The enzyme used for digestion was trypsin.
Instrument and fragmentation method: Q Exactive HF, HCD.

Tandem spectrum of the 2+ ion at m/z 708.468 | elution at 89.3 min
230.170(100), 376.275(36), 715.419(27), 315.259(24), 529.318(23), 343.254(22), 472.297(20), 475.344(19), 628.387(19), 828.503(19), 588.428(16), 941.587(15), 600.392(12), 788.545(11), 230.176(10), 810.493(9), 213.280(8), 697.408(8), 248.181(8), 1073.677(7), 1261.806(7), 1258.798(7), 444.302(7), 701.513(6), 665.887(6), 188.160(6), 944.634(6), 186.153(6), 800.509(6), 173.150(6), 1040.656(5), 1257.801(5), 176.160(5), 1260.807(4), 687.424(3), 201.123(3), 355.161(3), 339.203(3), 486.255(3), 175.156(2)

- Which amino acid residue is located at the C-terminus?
  K, lysine.

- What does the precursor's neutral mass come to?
  The value is 1414.921 Da, the product of (m/z − 1.00728) and 2.

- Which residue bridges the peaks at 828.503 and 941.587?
  Gap of 113.084 observed, consistent with residue mass 113.084 for leucine or isoleucine (L/I).

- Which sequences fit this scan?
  {"(+229.16)-IEGVSLLVK(+229.16)": 0.99}

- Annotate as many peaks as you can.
  201.123 (internal-SL) | 230.170 (cleaved tag) | 315.259 (a1) | 343.254 (b1) | 376.275 (y1) | 472.297 (b2) | 475.344 (y2) | 529.318 (b3) | 588.428 (y3) | 600.392 (a4) | 628.387 (b4) | 687.424 (a5) | 697.408 (b5-H2O) | 701.513 (y4) | 715.419 (b5) | 788.545 (y5) | 800.509 (a6) | 810.493 (b6-H2O) | 828.503 (b6) | 941.587 (b7) | 944.634 (y7) | 1040.656 (b8) | 1073.677 (y8)

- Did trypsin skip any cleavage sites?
  Zero missed sites.

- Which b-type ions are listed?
  b1, b2, b3, b4, b5, b6, b7 and b8.

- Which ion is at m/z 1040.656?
  That's b8 at m/z 1040.656, in other words the first 8 residues (IEGVSLLV), charge 1+.

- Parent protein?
  Large ribosomal subunit protein uL30-like 1 (Rpl7l1, Q9D8M4), residues 96 to 104; the same sequence is also encoded elsewhere (other genes: 1).